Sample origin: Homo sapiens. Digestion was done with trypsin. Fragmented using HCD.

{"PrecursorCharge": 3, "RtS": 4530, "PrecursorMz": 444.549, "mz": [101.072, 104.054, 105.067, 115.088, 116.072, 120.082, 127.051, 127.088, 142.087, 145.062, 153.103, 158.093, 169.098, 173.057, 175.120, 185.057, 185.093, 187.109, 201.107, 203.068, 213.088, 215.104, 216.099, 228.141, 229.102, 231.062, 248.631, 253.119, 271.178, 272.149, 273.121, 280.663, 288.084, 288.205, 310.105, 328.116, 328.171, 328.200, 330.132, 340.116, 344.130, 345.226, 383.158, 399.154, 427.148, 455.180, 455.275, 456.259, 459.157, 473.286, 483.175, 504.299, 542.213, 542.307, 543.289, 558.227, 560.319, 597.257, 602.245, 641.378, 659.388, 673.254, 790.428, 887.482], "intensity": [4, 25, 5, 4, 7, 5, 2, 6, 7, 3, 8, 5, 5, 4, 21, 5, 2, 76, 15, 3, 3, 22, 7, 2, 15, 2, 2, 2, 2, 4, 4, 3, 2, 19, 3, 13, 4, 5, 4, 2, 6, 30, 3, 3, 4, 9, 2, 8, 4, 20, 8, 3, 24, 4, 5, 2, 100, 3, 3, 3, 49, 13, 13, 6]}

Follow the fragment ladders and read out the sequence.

The precursor has m/z 444.549 and charge 3+, which gives a neutral mass of 1330.625 Da.

y series | from C-terminus | start H2O + H+ (19.018):
y1 175.120: +156.102 = R
y2 288.205: +113.085 = L/I
y3 345.226: +57.021 = G
y4 473.286: +128.060 = Q
y5 560.319: +87.033 = S
y6 659.388: +99.069 = V
y7 790.428: +131.040 = M
y8 887.482: +97.054 = P
Gap from the last y ion to MH+: 444.15 = a gap, left open

Reading from the N-terminal end, the b series starts at a proton (1.007):
b2 215.104: +214.097 = a gap that fits D + V (order open)
b3 330.132: +115.028 = D
b5 542.213: +212.081 = a gap that fits D + P (order open)
b6 673.254: +131.041 = M

Joining the ladders at b 330.132 and y 887.482: 115.03 = D

Result: [214.097]DDPMVSQGLR, incomplete where a mass is shown. Mass does not tell L from I, so L stands for either.

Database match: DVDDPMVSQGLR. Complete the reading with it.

DV accounts for the 214.097 gap (calc. 214.095).
The whole peptide comes to 1330.619 Da, against 1330.625 measured.

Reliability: 99%
Fragment annotation:
560.32: y5
187.11: a2
659.39: y6
345.23: y3
104.05: imm(M)
542.21: b5
215.10: b2
175.12: y1
473.29: y4
288.21: y2
201.11: internal PM-CO
229.10: internal PM
673.25: b6
790.43: y7
328.12: internal DDP
456.26: y4-NH3
216.10: internal SQ
887.48: y8
344.13: internal DPM
543.29: y5-NH3
158.09: y1-NH3
328.20: y3-NH3
542.31: y5-H2O
330.13: b3
459.16: internal DDPM
101.07: imm(Q)
427.15: b4-H2O
273.12: internal SQG
272.15: y5-NH3^2
328.17: internal PMV
213.09: internal DP
641.38: y6-H2O
203.07: internal DD-CO
280.66: y5^2
271.18: y2-NH3
455.28: y4-H2O
231.06: internal DD
185.09: internal DP-CO